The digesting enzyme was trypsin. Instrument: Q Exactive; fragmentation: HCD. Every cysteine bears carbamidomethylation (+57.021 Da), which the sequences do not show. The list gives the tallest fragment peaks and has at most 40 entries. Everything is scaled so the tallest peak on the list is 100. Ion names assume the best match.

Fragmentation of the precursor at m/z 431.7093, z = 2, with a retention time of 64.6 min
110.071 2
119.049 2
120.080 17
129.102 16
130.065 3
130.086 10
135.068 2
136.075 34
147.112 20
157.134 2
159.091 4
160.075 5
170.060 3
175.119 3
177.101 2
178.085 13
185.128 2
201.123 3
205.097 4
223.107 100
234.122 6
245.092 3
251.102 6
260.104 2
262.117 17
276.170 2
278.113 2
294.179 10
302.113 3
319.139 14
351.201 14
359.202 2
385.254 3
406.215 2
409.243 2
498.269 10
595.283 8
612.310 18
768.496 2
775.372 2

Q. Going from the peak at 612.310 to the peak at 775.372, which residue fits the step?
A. A gap of 163.062 fits tyrosine (Y), residue mass 163.063.

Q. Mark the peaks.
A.
147.112 → y1 +K
294.179 → y2 +F
351.201 → y3 +G
498.269 → y4 +F
612.310 → y5 +N
775.372 → y6 +Y
251.102 → b2 +SY
129.102 → y1-H2O
130.086 → y1-NH3
276.170 → y2-H2O
595.283 → y5-NH3
223.107 → a2
177.101 → int(FG-CO)
205.097 → int(FG)
234.122 → int(NF-CO)
262.117 → int(NF)
278.113 → int(YN)
319.139 → int(NFG)
120.080 → immonium F
136.075 → immonium Y

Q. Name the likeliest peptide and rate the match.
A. SYNFGFK [0.99]

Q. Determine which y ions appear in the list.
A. y1, y2, y3, y4, y5 and y6.

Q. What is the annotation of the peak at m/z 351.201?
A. Peak at m/z 351.201, assigned y3: the last 3 residues (GFK), charge 1+.

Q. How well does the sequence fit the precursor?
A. theoretical_mz=431.7083; error=+2.3 ppm.